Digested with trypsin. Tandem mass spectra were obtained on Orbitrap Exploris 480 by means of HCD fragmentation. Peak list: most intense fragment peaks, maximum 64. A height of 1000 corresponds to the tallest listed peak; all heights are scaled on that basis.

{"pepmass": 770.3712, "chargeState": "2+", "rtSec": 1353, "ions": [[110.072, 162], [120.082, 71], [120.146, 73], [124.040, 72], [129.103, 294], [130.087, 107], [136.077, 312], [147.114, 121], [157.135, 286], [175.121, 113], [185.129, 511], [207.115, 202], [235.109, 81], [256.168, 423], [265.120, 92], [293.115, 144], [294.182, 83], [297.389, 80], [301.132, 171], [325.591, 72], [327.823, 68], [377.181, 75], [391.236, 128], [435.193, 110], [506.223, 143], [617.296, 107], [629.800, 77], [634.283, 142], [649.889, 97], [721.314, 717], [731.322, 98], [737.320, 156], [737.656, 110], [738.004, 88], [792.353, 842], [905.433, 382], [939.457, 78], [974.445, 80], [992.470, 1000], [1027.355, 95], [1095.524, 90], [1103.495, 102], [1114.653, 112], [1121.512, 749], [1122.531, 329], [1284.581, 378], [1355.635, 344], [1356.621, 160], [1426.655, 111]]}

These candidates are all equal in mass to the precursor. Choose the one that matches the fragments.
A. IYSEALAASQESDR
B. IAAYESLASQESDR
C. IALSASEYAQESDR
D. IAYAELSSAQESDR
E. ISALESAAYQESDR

Option B, IAAYESLASQESDR.

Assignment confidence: 99%
Fragment annotation:
imm Y	136.077
a2	157.135
y1	175.121
b2	185.129
internal-AY-CO	207.115
internal-AY	235.109
b3	256.168
internal-YE-CO	265.120
internal-YE	293.115
y3	377.181
internal-AAYE	435.193
y4	506.223
b6-H2O	617.296
y5	634.283
y6	721.314
y7	792.353
y8	905.433
y9-H2O	974.445
y9	992.470
y10-H2O	1103.495
y10	1121.512
y11	1284.581
y13	1426.655